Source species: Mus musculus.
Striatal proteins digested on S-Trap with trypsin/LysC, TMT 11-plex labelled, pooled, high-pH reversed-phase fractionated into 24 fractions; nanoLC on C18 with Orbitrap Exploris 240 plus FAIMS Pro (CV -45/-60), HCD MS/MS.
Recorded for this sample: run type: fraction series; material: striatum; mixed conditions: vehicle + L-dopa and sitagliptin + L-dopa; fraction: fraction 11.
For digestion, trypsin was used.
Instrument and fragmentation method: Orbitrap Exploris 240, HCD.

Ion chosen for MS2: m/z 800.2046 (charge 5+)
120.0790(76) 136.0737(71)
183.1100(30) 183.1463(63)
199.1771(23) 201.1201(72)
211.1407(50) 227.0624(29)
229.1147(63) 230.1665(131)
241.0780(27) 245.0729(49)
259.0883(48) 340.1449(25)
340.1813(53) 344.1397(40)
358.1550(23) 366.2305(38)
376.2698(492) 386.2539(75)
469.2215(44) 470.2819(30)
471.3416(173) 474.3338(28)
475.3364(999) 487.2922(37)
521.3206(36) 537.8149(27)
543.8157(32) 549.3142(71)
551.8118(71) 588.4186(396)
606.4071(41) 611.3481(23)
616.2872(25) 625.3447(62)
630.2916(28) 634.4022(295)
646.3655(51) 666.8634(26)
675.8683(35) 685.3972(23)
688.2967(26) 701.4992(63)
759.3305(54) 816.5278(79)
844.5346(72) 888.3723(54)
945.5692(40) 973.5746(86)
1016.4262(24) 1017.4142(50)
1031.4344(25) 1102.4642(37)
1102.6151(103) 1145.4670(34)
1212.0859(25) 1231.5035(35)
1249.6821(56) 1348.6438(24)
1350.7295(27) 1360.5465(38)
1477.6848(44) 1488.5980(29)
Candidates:
1) LK[+229.1629]YPLEEFTTDNQQEEARC[+57.0215]LEEVEDLIVK[+229.1629] (99%)
Chemical formula: C170[13C]8H284N40[15N]2O59S
Theoretical neutral mass: 3996.0444 Da
Matched intensity: 81%
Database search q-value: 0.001
Protein match: 4-aminobutyrate aminotransferase, mitochondrial (Abat, P61922)
Position in protein: 251-279
Observed mass: 3995.987 Da
Peak annotations: y1 = 376.2698, y2 = 475.3364, y3 = 588.4186, y4 = 701.4992, y5 = 816.5278, y6 = 945.5692, b2 = 471.3416, b3 = 634.4022, b4²⁺ = 366.2305, b5 = 844.5346, b6 = 973.5746, b6²⁺ = 487.2922, b7 = 1102.6151, b7²⁺ = 551.8118, b8 = 1249.6821, b8²⁺ = 625.3447, b9 = 1350.7295, b9²⁺ = 675.8683, b9-H2O²⁺ = 666.8634, a3 = 606.4071, internal PL-CO = 183.1463, internal EV-CO = 201.1201, internal PL = 211.1407, internal ED-H2O = 227.0624, internal EV = 229.1147, internal EE-H2O = 241.0780, internal ED = 245.0729, internal EE = 259.0883, internal EEV-H2O = 340.1449, internal PLE = 340.1813, internal VED = 344.1397, internal EEV = 358.1550, internal PLEE = 469.2215, internal K[+229.1629]Y = 521.3206, internal PLEEF = 616.2872, imm. F = 120.0790, imm. Y = 136.0737, intact tag = 230.1665